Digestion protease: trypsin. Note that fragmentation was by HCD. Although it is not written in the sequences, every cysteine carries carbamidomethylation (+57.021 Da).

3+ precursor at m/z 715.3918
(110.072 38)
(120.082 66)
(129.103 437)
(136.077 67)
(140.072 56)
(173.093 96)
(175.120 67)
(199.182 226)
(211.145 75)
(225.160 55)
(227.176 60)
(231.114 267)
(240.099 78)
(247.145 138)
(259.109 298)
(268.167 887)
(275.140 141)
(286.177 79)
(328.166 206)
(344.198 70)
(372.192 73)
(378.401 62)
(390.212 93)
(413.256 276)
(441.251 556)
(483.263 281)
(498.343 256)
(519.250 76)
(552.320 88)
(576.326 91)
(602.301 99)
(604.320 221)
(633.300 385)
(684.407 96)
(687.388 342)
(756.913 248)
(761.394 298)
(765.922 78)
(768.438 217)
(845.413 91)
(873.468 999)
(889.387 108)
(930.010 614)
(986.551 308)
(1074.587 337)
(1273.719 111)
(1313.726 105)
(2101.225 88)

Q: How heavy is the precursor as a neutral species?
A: Neutral mass = 3 × (m/z − 1.00728) = 2143.154 Da.

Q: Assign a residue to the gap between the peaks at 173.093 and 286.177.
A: The interval measures 113.084 and matches leucine or isoleucine (L/I), residue mass 113.084.

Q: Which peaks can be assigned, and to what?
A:
y1 +R	175.12
y3 +NT	390.21
y4 +E	519.25
y5 +N	633.30
y6 +K	761.39
y9 +SLL	1074.59
y11 +AK	1273.72
y15^2	873.47
y16^2 +I	930.01
y17^2 +I	986.55
b2 +AT	173.09
b3 +I	286.18
y6-H2O^2	372.19
y13-NH3^2	756.91
b3-H2O	268.17
internal II-CO	199.18
internal II	227.18
internal QQA	328.17

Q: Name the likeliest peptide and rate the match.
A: ATIISEQQAKSLLKNENTR - good, 90%

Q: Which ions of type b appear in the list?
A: b2 and b3.

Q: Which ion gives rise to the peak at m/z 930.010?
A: The ion y16^2 gives the peak at m/z 930.010; it corresponds to the last 16 residues (ISEQQAKSLLKNENTR), charge 2+.

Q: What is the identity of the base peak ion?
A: The signal at m/z 873.468 is annotated y15^2: the last 15 residues (SEQQAKSLLKNENTR), charge 2+.

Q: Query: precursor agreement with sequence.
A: Calculated m/z 715.3938 implies an error of -2.9 ppm.